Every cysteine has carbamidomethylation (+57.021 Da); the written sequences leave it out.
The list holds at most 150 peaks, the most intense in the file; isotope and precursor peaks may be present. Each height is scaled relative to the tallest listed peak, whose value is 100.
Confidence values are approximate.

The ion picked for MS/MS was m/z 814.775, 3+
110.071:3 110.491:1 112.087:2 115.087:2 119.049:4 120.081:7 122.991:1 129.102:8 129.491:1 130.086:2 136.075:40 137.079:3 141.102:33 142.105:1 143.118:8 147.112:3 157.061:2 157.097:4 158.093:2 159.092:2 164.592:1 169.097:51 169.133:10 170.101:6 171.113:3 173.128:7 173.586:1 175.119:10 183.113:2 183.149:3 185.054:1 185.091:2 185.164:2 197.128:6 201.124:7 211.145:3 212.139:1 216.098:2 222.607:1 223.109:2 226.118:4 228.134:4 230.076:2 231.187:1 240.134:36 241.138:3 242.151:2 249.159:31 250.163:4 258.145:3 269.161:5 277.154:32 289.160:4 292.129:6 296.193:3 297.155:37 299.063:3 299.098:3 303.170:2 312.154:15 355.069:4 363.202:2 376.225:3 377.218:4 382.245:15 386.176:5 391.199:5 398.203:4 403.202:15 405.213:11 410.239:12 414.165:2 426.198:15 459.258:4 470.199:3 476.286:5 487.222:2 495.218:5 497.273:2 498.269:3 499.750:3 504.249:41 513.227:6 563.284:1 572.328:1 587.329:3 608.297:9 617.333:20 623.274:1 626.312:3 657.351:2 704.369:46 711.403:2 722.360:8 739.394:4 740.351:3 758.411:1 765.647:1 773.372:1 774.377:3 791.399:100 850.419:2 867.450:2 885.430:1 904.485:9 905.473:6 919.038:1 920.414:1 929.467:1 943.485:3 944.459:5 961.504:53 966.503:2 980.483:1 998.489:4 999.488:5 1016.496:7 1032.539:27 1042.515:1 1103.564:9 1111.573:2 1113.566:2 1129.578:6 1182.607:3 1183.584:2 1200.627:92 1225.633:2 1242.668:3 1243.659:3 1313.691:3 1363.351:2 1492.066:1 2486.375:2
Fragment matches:
imm R-NH3 112.087
VG-CO internal 129.102
imm Y 136.075
imm Y iso1 137.079
AP-CO internal 141.102
AP-CO internal iso1 142.105
GI-CO internal 143.118
VG internal 157.097
y1-NH3 158.093
AP internal 169.097
PV-CO internal 169.133
AP internal iso1 170.101
GI internal 171.113
SL-CO internal 173.128
y1 175.119
SL-H2O internal 183.113
LP-CO internal 183.149
PV internal 197.128
SL internal 201.124
LP internal 211.145
TN internal 216.098
GAP internal 226.118
VGA internal 228.134
DN internal 230.076
PAA internal 240.134
PAA internal iso1 241.138
a2 249.159
a2 iso1 250.163
GIS internal 258.145
b2 277.154
y2 289.160
PAAG internal 297.155
PVD internal 312.154
b3 376.225
y3-NH3 386.176
y3 403.202
PAAGI internal 410.239
PVDN internal 426.198
y4-NH3 487.222
PAAGIS internal 497.273
y4 504.249
PVDNS internal 513.227
y5 617.333
PVDNSL internal 626.312
y13^2 657.351
y6 704.369
y7-H2O 773.372
y7-NH3 774.377
y7 791.399
y8 904.485
b9 929.467
y9-H2O 943.485
y9-NH3 944.459
y9 961.504
b10-H2O 998.489
b10-NH3 999.488
b10 1016.496
y10 1032.539
y11 1103.564
b11-H2O 1111.573
b11 1129.578
y12-H2O 1182.607
y12-NH3 1183.584
y12 1200.627
b12-NH3 1225.633
b12 1242.668
y13 1313.691
Matches:
- YLVGAPVDNSLLPAAGISSITNNR: confident, 99%
Formula: C107H176N30O35
Intensity explained: 82%
Backbone bonds with an ion: 17 of 23
Precursor neutral mass: 2441.303 Da
Order not fixed by the main ion series: Y1-L2, G4-N9

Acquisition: Digested with trypsin. Spectrometer: Q Exactive. Fragment peaks have been charge-reduced to 1+ wherever their charge could be determined.